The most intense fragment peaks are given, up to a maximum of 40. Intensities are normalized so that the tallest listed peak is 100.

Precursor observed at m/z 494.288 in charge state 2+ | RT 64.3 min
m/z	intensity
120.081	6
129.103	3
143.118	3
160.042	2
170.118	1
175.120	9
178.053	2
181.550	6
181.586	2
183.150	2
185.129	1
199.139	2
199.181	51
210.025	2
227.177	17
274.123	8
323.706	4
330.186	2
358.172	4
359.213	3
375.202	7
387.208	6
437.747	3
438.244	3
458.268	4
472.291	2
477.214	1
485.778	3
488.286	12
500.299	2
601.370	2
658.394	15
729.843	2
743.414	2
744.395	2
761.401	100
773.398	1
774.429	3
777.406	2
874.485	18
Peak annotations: 175.120 [y1] | 185.129 [internal LA] | 199.181 [a2] | 227.177 [b2] | 274.123 [internal LCG] | 330.186 [b3] | 358.172 [y3-NH3] | 359.213 [a4] | 375.202 [y3] | 387.208 [b4] | 437.747 [y8²⁺] | 438.244 [y8²⁺ 13C] | 485.778 [precursor-NH3²⁺] | 488.286 [y4] | 601.370 [y5] | 658.394 [y6] | 761.401 [y7] | 874.485 [y8]
Assignment: LLCGLLAER [very strong]
Modifications: none | Formula: C43H78N12O12S | Theoretical neutral mass: 986.5583 Da | Bond coverage: 7 of 8 | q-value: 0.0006 | Protein: Macrophage migration inhibitory factor (MIF, P14174) | Residues: 79-87 | Observed mass: 986.561 Da

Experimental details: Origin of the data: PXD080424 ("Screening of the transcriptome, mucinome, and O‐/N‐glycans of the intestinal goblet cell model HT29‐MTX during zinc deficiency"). Sample species: Homo sapiens. Digest: trypsin. Instrument: Orbitrap Eclipse, HCD.